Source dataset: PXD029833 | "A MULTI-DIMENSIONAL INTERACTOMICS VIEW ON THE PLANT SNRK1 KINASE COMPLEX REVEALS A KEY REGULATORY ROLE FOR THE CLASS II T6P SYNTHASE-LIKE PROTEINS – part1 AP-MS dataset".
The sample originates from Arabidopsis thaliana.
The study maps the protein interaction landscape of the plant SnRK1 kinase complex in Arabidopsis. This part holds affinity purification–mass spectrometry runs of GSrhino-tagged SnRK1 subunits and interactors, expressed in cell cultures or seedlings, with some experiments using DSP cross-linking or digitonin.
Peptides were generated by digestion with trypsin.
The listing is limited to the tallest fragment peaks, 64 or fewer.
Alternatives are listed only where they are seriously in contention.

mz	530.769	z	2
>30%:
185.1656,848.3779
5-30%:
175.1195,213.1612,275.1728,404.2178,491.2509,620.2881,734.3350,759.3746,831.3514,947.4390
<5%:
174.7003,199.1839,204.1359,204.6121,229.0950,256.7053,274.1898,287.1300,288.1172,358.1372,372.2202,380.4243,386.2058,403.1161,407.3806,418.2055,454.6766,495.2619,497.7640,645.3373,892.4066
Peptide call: LVNNESEAGK
Posterior probability: 0.99
Modified residues: none | Monoisotopic mass: 1059.5197 Da | Precursor neutral mass: 1059.523 Da
Matched peaks:
185.1656,a2
204.1359,y2
213.1612,b2
229.0950,internal NN
275.1728,y3
358.1372,internal NNE
386.2058,y4-H2O
404.2178,y4
491.2509,y5
620.2881,y6
734.3350,y7
831.3514,y8-NH3
848.3779,y8
947.4390,y9